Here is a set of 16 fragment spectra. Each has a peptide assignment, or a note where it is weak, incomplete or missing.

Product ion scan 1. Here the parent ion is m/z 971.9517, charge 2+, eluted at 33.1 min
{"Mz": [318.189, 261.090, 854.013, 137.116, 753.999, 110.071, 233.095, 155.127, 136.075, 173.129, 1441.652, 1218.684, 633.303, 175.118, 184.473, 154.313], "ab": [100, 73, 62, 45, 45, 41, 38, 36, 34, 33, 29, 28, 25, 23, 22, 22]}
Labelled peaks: y1 (155.127), y2 (318.189), y5 (633.303), y12 (1441.652), b2 (261.090), y1-H2O (137.116), a2 (233.095), imm H (110.071), imm Y (136.075)
Best candidate: EMIQHC(cam)VNANIDEAYK(+8)
Confidence: 75%
Alternatives: something unlisted, probability 25%
Measured neutral mass: 1941.889 Da

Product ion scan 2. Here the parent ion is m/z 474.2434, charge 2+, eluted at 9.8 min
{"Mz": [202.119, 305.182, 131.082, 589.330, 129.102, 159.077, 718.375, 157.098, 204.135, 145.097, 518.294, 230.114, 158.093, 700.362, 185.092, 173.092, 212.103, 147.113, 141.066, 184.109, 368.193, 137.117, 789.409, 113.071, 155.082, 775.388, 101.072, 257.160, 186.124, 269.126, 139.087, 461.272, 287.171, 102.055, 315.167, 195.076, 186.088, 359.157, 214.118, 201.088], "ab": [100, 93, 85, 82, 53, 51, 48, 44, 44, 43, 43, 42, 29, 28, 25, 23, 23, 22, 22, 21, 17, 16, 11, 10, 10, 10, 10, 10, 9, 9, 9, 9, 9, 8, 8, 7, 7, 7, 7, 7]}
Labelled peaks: y1 (147.113), y2 (204.135), y3 (305.182), y5 (461.272), y6 (518.294), y7 (589.330), y8 (718.375), y9 (789.409), b1 (159.077), b2 (230.114), b3 (359.157), y1-H2O (129.102), y2-H2O (186.124), y3-H2O (287.171), y8-H2O (700.362), b2-H2O (212.103), a1 (131.082), a2 (202.119), GV internal (157.098), AE-CO internal (173.092), AGG internal (186.088), AE internal (201.088), GGV internal (214.118), GGVT internal (315.167), imm E (102.055)
Best candidate: (cam)-TAEAGGVTGK
Confidence: 85%
Alternatives: something unlisted, probability 15%
Mass error: +0.3 ppm; From protein: Poly [ADP-ribose] polymerase 1 (PARP1, P09874); Measured neutral mass: 946.472 Da

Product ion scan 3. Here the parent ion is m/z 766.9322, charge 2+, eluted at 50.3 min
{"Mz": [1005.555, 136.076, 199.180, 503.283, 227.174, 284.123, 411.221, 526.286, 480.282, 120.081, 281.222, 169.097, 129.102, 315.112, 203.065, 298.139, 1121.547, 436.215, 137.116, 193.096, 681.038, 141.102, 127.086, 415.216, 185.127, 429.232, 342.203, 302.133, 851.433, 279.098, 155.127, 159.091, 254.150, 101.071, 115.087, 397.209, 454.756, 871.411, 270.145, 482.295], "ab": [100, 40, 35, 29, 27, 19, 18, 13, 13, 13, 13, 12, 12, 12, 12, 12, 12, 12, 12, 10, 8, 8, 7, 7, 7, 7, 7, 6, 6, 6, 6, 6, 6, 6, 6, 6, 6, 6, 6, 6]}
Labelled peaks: y1 (155.127), y4 (526.286), y8++ (454.756), y9 (1005.555), y9++ (503.283), b2 (227.174), b3 (342.203), b4 (429.232), y1-H2O (137.116), b4-H2O (411.221), a2 (199.180), AI internal (185.127), DS internal (203.065), PTA internal (270.145), DSV-H2O internal (284.123), DSV internal (302.133), LDSV internal (415.216), PPTAI internal (480.282), imm F (120.081)
Best candidate: LLDSVPPTAISHFK(+8)
Confidence: 99%
Mass error: +0.6 ppm; From protein: Nucleolar RNA helicase 2 (DDX21, Q9NR30); Measured neutral mass: 1531.850 Da

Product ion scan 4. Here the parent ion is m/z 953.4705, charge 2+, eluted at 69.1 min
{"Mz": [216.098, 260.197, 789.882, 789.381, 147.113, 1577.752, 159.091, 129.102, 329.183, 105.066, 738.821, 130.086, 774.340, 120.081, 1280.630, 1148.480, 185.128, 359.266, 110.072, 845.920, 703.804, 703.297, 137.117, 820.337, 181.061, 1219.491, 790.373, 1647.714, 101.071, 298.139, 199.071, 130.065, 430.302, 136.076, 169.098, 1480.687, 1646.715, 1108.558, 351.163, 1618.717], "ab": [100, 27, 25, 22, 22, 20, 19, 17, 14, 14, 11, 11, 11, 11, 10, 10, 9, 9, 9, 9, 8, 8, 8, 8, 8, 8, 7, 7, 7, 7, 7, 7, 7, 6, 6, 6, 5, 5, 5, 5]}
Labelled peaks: y1 (147.113), y2 (260.197), y3 (359.266), y4 (430.302), y13 (1280.630), y15 (1480.687), y16 (1577.752), y16++ (789.381), y17++ (845.920), b2 (216.098), b3 (329.183), b12 (1148.480), y1-H2O (129.102), y1-NH3 (130.086), b2-NH3 (199.071), PA internal (169.098), PAE internal (298.139), imm Q (101.071), imm W (159.091), y16++ M+1 (789.882)
Best candidate: SQLPAEGDAGAEWAAAVLK + a sodium ion in place of a proton (+21.982 Da) (site open)
Confidence: 90%
From protein: Mediator of DNA damage checkpoint protein 1 (MDC1, Q14676); Measured neutral mass: 1904.926 Da

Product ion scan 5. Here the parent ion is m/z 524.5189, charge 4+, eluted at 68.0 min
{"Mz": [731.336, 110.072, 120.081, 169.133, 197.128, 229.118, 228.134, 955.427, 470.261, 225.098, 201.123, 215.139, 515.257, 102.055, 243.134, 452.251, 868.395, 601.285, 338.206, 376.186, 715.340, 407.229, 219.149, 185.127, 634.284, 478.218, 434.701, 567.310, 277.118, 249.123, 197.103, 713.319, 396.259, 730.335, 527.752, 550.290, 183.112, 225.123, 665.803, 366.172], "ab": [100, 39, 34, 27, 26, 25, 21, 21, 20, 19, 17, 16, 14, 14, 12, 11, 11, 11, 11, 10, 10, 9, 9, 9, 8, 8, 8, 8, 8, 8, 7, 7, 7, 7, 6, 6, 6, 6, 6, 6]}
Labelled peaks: y1 (185.127), y5 (634.284), y6 (731.336), y6++ (366.172), y7 (868.395), y7++ (434.701), y8 (955.427), y8++ (478.218), y9++ (527.752), y10++ (601.285), y11++ (665.803), y12++ (715.340), b2 (243.134), b4 (470.261), b5 (567.310), y6-H2O (713.319), b2-H2O (225.123), b3-H2O (338.206), b4-H2O (452.251), b5-NH3 (550.290), a1 (102.055), a2 (215.139), PV-CO internal (169.133), SH-CO internal (197.103), PV internal (197.128), VE-CO internal (201.123), SH internal (225.098), LN internal (228.134), VE internal (229.118), EF-CO internal (249.123), EF internal (277.118), VEF internal (376.186), imm H (110.072), imm F (120.081)
Best candidate: ELLNPVVEFVSHPSTTC(cam)R(+10)
Confidence: 99%
Mass error: +1.0 ppm; From protein: DNA-dependent protein kinase catalytic subunit (PRKDC, P78527); Measured neutral mass: 2094.046 Da

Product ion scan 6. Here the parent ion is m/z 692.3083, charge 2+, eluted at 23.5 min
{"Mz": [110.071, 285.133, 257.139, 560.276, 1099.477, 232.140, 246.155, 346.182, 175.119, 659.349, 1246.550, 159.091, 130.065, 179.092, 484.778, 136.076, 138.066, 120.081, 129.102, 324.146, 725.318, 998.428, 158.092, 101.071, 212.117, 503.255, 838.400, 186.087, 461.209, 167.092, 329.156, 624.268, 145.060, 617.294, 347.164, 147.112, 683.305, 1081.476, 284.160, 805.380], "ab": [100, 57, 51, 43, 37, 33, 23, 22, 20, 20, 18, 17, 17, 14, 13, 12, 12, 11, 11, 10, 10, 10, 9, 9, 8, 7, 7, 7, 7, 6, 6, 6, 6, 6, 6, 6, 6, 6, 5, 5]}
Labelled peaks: y1 (175.119), y2 (232.140), y3 (346.182), y4 (461.209), y5 (624.268), y6 (725.318), y7 (838.400), y8 (998.428), y9 (1099.477), y10 (1246.550), b2 (285.133), y1-NH3 (158.092), y3-NH3 (329.156), y9-H2O (1081.476), a2 (257.139), precursor-H2O++ (683.305), imm H (110.071), imm F (120.081), imm Y (136.076)
Best candidate: HFTC(cam)LTYN(deam)NGR
Confidence: 80%
Alternatives: HFTC(cam)LTYNN(deam)GR, probability 20%
From protein: DNA-directed RNA polymerase I subunit RPA49 (POLR1E, Q9GZS1); Measured neutral mass: 1382.602 Da

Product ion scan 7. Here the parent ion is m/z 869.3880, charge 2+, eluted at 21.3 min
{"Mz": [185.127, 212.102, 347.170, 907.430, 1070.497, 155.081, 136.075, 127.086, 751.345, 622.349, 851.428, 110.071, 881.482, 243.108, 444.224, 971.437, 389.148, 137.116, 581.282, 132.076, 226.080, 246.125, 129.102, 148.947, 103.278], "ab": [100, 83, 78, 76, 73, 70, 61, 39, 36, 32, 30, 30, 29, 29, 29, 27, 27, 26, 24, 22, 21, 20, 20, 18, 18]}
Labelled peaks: y1 (185.127), y3 (444.224), y4 (581.282), y8 (971.437), b2 (155.081), b3 (212.102), y9-CH4SO (1070.497), a2 (127.086), imm H (110.071), imm Y (136.075)
Best candidate: GPGYTQYGVSM(ox)HC(cam)VR(+10)
Confidence: 75%
Alternatives: something unlisted, probability 25%
Measured neutral mass: 1736.761 Da

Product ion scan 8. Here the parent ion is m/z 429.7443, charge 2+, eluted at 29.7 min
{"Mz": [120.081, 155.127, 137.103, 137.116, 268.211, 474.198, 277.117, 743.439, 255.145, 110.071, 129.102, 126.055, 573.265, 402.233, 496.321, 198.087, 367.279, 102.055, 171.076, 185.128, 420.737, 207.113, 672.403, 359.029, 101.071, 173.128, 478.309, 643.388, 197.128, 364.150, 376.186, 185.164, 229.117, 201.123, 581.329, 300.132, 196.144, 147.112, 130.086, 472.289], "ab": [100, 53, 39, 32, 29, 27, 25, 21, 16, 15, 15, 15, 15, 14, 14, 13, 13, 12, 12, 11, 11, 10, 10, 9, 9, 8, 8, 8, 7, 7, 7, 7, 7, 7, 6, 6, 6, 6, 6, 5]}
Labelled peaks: y1 (155.127), y2 (268.211), y3 (367.279), y4 (496.321), y5 (643.388), y1-H2O (137.116), y4-H2O (478.309), b2-H2O (198.087), b4-H2O (474.198), b5-H2O (573.265), a1 (101.071), precursor-H2O++ (420.737), EV-CO internal (201.123), EV internal (229.117), FE internal (277.117), SFE internal (364.150), FEV internal (376.186), imm E (102.055), imm F (120.081)
Best candidate: QSFEVLK(+8)
Confidence: 99%
Mass error: +0.3 ppm; From protein: Ribosomal RNA processing protein 1 homolog B (RRP1B, Q14684); Measured neutral mass: 857.474 Da

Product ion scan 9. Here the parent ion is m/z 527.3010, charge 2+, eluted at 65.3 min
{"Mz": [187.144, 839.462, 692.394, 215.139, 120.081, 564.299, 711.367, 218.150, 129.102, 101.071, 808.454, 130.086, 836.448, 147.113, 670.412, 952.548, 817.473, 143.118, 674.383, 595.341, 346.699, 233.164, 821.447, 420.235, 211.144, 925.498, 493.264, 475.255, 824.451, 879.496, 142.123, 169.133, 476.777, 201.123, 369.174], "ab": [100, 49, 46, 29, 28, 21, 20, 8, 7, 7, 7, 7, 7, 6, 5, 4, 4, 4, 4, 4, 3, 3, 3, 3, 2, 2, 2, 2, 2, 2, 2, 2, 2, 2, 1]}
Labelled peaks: y1 (147.113), y2 (218.150), y3 (369.174), y5 (595.341), y6 (692.394), y6++ (346.699), y7 (839.462), y7++ (420.235), y8 (952.548), y8++ (476.777), b2 (215.139), b7 (836.448), y1-H2O (129.102), y1-NH3 (130.086), y2-NH3 (201.123), y6-H2O (674.383), y7-H2O (821.447), a2 (187.144), a7 (808.454), PL internal (211.144), PLIE(na) internal (475.255), imm F (120.081)
Best candidate: TLFPLIEAK with a sodium ion in place of a proton (+21.982 Da) (unlocalised)
Confidence: 90%
From protein: X-ray repair cross-complementing protein 5 (XRCC5, P13010); Measured neutral mass: 1052.587 Da

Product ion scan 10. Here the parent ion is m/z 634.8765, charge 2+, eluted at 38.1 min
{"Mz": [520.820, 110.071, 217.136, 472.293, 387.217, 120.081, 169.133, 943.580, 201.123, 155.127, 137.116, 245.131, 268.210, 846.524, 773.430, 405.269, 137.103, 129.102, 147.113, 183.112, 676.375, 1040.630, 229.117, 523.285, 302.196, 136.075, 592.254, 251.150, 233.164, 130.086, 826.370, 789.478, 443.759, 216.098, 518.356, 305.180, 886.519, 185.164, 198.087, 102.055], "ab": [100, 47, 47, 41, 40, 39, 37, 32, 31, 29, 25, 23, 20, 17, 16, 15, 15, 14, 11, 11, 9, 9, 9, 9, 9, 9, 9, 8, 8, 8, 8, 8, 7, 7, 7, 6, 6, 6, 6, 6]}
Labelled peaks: y1 (155.127), y2 (268.210), y3 (405.269), y4 (518.356), y8 (846.524), y9 (943.580), y9++ (472.293), y10 (1040.630), y10++ (520.820), b2 (229.117), y1-H2O (137.116), a1 (102.055), a2 (201.123), GSA-H2O internal (198.087), GSA internal (216.098), IH internal (251.150), PPGSAI internal (523.285), imm H (110.071)
Best candidate: EVPPGSAIIHIK(+8)
Confidence: 99%
Mass error: +0.4 ppm; From protein: Mediator of DNA damage checkpoint protein 1 (MDC1, Q14676); Measured neutral mass: 1267.738 Da

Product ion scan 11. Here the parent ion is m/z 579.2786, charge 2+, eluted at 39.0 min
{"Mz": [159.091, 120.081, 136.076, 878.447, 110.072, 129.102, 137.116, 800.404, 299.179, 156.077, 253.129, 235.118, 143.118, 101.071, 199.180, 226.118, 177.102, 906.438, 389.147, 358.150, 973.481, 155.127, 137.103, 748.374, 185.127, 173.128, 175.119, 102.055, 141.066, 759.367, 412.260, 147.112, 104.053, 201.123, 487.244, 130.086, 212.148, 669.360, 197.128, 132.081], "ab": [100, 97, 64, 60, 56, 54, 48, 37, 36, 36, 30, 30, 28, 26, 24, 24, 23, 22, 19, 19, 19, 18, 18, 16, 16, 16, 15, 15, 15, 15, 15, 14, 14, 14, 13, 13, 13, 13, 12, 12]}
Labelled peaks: y1 (155.127), y2 (212.148), y3 (299.179), y4 (412.260), y6 (669.360), y7 (800.404), b3 (358.150), y1-H2O (137.116), MEQ internal (389.147), imm Q (101.071), imm E (102.055), imm M (104.053), imm W (159.091)
Best candidate: NGWMEQISGK(+8)
Confidence: 99%
Mass error: +0.0 ppm; From protein: Heterochromatin protein 1-binding protein 3 (HP1BP3, Q5SSJ5); Measured neutral mass: 1156.543 Da

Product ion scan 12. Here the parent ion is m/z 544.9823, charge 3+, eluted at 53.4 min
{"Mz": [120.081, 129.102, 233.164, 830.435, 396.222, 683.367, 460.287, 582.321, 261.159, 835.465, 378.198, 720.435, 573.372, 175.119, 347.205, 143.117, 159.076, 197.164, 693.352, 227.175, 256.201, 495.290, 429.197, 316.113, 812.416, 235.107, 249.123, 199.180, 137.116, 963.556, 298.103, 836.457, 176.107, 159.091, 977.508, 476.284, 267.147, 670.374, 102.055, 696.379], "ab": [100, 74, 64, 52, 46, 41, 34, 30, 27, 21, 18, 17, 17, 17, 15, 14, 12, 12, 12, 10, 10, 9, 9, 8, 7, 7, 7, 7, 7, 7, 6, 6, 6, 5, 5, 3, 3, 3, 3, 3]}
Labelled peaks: y1 (175.119), y3 (347.205), y4 (460.287), y5 (573.372), y6 (720.435), y7 (835.465), y8 (963.556), y11++ (696.379), b5 (670.374), IEE(cam) internal (429.197), imm E (102.055), imm F (120.081)
Best candidate: KIEE(cam)IKDFLLTAR
Confidence: 35%
Alternatives: KIE(cam)EIKDFLLTAR, probability 35%; something unlisted, probability 30%
Measured neutral mass: 1631.925 Da

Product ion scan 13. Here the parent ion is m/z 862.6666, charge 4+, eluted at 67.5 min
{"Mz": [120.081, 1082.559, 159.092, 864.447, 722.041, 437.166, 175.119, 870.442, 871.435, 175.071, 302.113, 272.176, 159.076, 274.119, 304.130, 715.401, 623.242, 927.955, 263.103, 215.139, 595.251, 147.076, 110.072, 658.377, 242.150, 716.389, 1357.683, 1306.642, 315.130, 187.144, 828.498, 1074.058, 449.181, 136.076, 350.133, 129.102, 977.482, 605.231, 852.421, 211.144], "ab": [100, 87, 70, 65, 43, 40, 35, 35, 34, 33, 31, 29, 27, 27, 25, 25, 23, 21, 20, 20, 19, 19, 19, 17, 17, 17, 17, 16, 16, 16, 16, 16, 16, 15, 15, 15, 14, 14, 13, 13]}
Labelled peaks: y1 (175.119), y5 (715.401), y15++ (870.442), y16++ (927.955), y17++ (977.482), y19++ (1082.559), y19+++ (722.041), b2 (175.071), b4 (437.166), b5 (623.242), y19-NH3++ (1074.058), b3-H2O (304.130), b5-H2O (605.231), a2 (147.076), a5 (595.251), TG internal (159.076), LT-CO internal (187.144), PL internal (211.144), LT internal (215.139), FD internal (263.103), DW-CO internal (274.119), DW internal (302.113), SFD internal (350.133), FDW internal (449.181), imm H (110.072), imm F (120.081), imm W (159.092)
Best candidate: SSFDWLTGSSTDPLVDHTSPSSDSLLFAH(cam)KR
Confidence: 10%
Alternatives: SSFDWLTGSSTDPLVDH(cam)TSPSSDSLLFAHKR, probability 10%; SSFDWLTGSSTDPLVDHTSPSSD(cam)SLLFAHKR, probability 10%; SSFDWLTGSSTDPLVDHTSPSSDSLLFAHK(cam)R, probability 5%; something unlisted, probability 65%
Measured neutral mass: 3446.637 Da

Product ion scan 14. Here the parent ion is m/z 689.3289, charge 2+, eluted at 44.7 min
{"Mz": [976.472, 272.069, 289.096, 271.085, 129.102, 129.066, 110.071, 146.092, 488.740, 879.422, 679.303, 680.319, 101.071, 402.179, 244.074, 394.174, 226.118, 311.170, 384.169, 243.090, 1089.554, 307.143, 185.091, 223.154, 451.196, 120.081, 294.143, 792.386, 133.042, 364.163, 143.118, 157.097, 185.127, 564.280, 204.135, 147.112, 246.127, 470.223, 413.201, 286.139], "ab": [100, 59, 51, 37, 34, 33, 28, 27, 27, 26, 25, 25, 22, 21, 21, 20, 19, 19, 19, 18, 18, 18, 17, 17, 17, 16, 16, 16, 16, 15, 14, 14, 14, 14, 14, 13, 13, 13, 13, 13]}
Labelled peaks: y1 (147.112), y2 (307.143), y3 (394.174), y5 (679.303), y6 (792.386), y7 (879.422), y8 (976.472), y8++ (488.740), y9 (1089.554), b2 (289.096), b3 (402.179), y1-H2O (129.102), b2-H2O (271.085), b2-NH3 (272.069), b3-H2O (384.169), a1 (101.071), precursor-H2O++ (680.319), PS-CO internal (157.097), PS internal (185.091), LD(cam) internal (286.139), PSLD(cam) internal (470.223), imm C(cam) (133.042)
Best candidate: QC(cam)LPSLD(cam)LSC(cam)K
Confidence: 30%
Alternatives: QC(cam)LPSLDLSC(cam)K(cam), probability 5%; something unlisted, probability 65%
Measured neutral mass: 1376.643 Da

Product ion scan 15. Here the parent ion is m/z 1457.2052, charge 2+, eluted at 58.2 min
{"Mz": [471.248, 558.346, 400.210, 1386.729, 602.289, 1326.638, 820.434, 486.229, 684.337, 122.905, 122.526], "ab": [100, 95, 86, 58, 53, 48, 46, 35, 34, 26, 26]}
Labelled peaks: y3 (400.210), y4 (471.248), y5 (602.289), b4 (486.229), b6 (684.337), b7 (820.434)
Best candidate: FDGR(+10)PTK(+8)PPPNSYSLYC(cam)AELMANMK(+8)
Confidence: 90%
Mass error: +3.0 ppm; From protein: Nucleolar transcription factor 1 (UBTF, P17480); Measured neutral mass: 2912.396 Da

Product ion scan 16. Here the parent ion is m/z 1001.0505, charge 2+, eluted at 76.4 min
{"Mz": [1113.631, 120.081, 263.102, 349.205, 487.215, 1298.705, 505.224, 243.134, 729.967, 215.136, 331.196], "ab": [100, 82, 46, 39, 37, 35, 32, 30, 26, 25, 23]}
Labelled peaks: y3 (349.205), y10 (1113.631), y12 (1298.705), b2 (243.134), b4 (505.224), b4-H2O (487.215), a2 (215.136), FD internal (263.102), imm F (120.081)
Best candidate: ELFDVVANPLVNDLIHGK(+8)
Confidence: 90%
Mass error: +2.1 ppm; From protein: Kinesin-like protein KIF23 (KIF23, Q02241); Measured neutral mass: 2000.086 Da

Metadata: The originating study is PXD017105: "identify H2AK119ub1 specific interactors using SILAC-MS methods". The sample is from Homo sapiens. The protease used was trypsin. Acquired on Q Exactive with HCD.